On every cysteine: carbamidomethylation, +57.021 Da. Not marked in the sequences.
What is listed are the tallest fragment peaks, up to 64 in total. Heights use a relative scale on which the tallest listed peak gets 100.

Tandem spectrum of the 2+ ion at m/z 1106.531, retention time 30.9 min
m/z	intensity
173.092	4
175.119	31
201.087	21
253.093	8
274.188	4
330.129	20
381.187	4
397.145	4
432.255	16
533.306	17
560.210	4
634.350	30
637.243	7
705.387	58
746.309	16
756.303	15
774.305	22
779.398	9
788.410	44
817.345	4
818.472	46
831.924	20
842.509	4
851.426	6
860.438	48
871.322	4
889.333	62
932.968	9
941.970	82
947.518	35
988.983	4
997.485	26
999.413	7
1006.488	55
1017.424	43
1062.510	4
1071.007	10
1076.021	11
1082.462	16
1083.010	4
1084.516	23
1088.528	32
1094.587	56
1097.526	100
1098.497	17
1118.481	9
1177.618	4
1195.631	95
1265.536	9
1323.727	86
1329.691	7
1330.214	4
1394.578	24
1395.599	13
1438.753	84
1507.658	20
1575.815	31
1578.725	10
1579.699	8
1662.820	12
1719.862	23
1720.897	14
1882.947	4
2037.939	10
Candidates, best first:
* AEEYGSHDKTFEIATTGTVR (99%)
Molecular formula: C95H146N26O35
Cleavages seen: 18 of 19
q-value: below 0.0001
From protein: Isocitrate dehydrogenase [NADP] (icd, Q0RKL6)
Protein's organism: Frankia alni
Order not fixed by the main ion series: G17-T18
Ion assignments: 173.092 -> a2, 175.119 -> y1, 201.087 -> b2, 253.093 -> internal HD, 274.188 -> y2, 330.129 -> b3, 381.187 -> internal HDK, 397.145 -> internal GSHD, 432.255 -> y4, 533.306 -> y5, 634.350 -> y6, 637.243 -> b6, 705.387 -> y7, 746.309 -> a7, 756.303 -> b7-H2O, 774.305 -> b7, 779.398 -> y14-H2O++, 788.410 -> y14++, 818.472 -> y8, 831.924 -> y15++, 851.426 -> y16-H2O++, 860.438 -> y16++, 871.322 -> b8-H2O, 889.333 -> b8, 932.968 -> y17-H2O++, 941.970 -> y17++, 947.518 -> y9, 997.485 -> y18-H2O++, 999.413 -> b9-H2O, 1006.488 -> y18++, 1017.424 -> b9, 1062.510 -> y19-NH3++, 1071.007 -> y19++, 1094.587 -> y10, 1097.526 -> parent-H2O++, 1118.481 -> b10, 1177.618 -> y11-H2O, 1195.631 -> y11, 1265.536 -> b11, 1323.727 -> y12, 1394.578 -> b12, 1438.753 -> y13, 1507.658 -> b13, 1575.815 -> y14, 1578.725 -> b14, 1662.820 -> y15, 1719.862 -> y16, 1882.947 -> y17, 2037.939 -> b19

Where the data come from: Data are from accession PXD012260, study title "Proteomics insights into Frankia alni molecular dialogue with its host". The sample comes from Frankia alni ACN14a. The sample: strain: ACN14a. Digestion was done with trypsin. Note that the instrument was Q Exactive.